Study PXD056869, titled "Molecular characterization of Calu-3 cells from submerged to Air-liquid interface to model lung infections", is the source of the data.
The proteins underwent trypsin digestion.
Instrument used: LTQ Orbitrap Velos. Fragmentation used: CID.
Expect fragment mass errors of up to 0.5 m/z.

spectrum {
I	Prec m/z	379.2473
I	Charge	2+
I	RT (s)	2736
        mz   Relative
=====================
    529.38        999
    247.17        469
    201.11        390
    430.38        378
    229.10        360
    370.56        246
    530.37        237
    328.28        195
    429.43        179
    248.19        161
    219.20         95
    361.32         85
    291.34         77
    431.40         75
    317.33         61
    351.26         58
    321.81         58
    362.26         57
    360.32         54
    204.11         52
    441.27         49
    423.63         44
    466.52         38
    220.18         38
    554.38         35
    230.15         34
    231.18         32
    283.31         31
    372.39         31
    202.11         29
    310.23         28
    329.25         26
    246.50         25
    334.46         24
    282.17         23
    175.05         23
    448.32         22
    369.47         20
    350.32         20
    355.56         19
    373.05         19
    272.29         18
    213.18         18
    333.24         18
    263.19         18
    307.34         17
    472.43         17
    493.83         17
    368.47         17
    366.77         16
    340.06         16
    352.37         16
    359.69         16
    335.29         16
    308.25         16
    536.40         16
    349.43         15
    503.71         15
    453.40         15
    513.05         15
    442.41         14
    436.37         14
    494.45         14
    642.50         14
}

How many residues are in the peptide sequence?
7 amino acid residues.

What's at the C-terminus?
Lysine (K).

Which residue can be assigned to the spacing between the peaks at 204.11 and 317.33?
That is a gap of 113.22, so it matches leucine or isoleucine (L/I) (residue mass 113.08).

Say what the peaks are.
- y2 +GK, 204.11
- y3 +L, 317.33
- y4 +L, 430.38
- y5 +V, 529.38
- b2 +DL, 229.10
- b3 +V, 328.28
- b4 +L, 441.27
- b5 +L, 554.38
- b3-H2O, 310.23
- a2, 201.11
- precursor-H2O 2+, 370.56
- y4 isotope, 431.40
- b4 isotope, 442.41
- y5 isotope, 530.37

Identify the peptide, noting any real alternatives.
- DLVLLGK: 95%

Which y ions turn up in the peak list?
y2, y3, y4 and y5.

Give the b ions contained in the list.
b2, b3, b4 and b5.

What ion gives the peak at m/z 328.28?
The signal at m/z 328.28 is annotated b3: the first 3 residues (DLV), charge 1+.